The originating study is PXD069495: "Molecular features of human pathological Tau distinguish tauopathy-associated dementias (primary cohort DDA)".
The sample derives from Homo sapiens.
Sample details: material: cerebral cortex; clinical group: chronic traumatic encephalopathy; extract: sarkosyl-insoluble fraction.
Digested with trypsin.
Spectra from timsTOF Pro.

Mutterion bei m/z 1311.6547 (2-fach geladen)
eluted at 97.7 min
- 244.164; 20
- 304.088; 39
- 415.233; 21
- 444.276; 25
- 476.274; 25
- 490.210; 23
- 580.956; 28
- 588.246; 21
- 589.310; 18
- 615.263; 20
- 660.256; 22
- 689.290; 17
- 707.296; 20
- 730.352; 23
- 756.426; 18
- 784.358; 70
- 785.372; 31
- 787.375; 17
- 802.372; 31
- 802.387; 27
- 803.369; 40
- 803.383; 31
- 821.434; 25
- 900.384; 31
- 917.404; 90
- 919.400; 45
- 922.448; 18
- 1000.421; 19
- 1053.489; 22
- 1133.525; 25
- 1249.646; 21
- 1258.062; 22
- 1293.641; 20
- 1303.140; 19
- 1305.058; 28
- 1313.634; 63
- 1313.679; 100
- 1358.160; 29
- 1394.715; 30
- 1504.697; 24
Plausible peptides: {"C[+71.0371]ENVATLDPITFETPESFISLPK": 0.90}
Chemical formula: C118H184N26O39S; Mass error: +0.5 ppm; Matched intensity: 31%; Backbone bonds with an ion: 8 of 22; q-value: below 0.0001; Protein: Neurexin-1 (NRXN1, Q9ULB1); Residues: 473-495; Organism: Homo sapiens; Residues the ladder does not order: C1-A5, P9-T11, F12-E13, T14-I19, S20-L21, P22-K23
Assigned peaks:
b8+: 917.404
b7-H2O+: 784.358
b7+: 802.372
b8-NH3+: 900.384
y12+: 1394.715
y4+: 444.276
b13+: 1504.697
b5+: 588.246
y2+: 244.164
p-NH3++: 1303.140
b6+: 689.290